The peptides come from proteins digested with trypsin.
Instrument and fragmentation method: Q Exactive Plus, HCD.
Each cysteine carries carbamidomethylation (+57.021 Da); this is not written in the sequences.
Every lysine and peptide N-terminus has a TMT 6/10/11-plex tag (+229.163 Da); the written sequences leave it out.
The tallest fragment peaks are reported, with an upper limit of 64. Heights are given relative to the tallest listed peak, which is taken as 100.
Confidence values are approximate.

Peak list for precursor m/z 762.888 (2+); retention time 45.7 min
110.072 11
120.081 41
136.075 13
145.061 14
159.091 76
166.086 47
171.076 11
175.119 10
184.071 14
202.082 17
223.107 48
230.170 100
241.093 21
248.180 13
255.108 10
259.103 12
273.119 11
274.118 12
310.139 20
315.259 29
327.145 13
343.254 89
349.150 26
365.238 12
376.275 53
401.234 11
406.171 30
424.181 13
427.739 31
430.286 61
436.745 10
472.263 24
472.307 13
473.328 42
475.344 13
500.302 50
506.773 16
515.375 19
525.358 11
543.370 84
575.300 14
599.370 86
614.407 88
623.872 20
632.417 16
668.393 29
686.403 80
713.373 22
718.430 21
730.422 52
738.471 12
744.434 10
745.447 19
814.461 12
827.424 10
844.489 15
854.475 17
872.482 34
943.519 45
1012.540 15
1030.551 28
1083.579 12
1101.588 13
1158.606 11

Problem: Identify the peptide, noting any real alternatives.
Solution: GNVVSWASAGGSGF (0.99)

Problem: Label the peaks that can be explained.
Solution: {"120.081": "immonium F", "145.061": "GS internal", "159.091": "immonium W", "166.086": "y1+", "184.071": "GGS-H2O internal", "202.082": "GGS internal", "223.107": "y2+", "230.170": "cleaved tag", "259.103": "GGSG internal", "273.119": "SAGG internal", "274.118": "SW internal", "310.139": "y3+", "349.150": "y4-H2O+", "401.234": "b2+", "406.171": "y5-H2O+", "424.181": "y5+", "472.307": "a3+", "500.302": "b3+", "599.370": "b4+", "668.393": "b5-H2O+", "686.403": "b5+", "844.489": "a6+", "854.475": "b6-H2O+", "872.482": "b6+", "943.519": "b7+", "1012.540": "b8-H2O+", "1030.551": "b8+", "1083.579": "b9-H2O+", "1101.588": "b9+", "1158.606": "b10+"}

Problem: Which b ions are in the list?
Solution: b2, b3, b4, b5, b6, b7, b8, b9 and b10.

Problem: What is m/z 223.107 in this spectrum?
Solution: At m/z 223.107: y2+, corresponding to the last 2 residues (GF), charge 1+.